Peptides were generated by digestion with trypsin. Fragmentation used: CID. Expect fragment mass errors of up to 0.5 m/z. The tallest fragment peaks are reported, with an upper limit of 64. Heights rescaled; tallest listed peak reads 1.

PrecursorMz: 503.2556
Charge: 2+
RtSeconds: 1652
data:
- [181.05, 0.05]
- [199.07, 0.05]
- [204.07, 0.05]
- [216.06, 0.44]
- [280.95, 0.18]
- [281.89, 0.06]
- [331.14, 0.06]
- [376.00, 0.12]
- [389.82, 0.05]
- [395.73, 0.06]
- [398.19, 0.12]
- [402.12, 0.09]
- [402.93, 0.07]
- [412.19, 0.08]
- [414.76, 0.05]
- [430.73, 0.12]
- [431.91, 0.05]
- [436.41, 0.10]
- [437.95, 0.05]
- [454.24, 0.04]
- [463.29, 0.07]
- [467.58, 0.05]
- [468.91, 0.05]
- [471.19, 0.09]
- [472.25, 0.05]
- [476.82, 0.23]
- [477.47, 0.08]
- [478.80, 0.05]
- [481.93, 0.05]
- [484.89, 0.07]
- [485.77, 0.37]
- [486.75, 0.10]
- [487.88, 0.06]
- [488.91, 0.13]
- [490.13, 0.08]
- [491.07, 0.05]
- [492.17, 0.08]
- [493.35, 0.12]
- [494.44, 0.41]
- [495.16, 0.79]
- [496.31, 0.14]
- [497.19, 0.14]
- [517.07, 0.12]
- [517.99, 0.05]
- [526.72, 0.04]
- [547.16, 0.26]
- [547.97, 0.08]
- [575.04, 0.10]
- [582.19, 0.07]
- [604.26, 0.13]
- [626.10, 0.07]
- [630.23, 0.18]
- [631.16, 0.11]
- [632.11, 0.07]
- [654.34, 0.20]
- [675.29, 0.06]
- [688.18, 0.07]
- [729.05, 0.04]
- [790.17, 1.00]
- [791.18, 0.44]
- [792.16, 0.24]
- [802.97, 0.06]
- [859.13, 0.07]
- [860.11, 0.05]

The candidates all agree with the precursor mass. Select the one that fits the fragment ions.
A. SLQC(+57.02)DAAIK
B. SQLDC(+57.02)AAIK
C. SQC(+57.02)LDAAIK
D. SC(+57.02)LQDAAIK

C, i.e. SQC(+57.02)LDAAIK. The b and y ion matches total 8 for A, 9 for B, 12 for C and 7 for D.

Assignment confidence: 0.99
Labelled peaks: 199.07 b2-NH3, 216.06 b2, 331.14 y3, 376.00 b3, 402.12 y4, 471.19 b4-H2O, 488.91 b4, 494.44 p-H2O^2, 495.16 p-NH3^2, 517.07 y5, 517.99 y5 M+1, 604.26 b5, 630.23 y6, 675.29 b6, 790.17 y7, 791.18 y7 M+1, 859.13 b8, 860.11 b8 M+1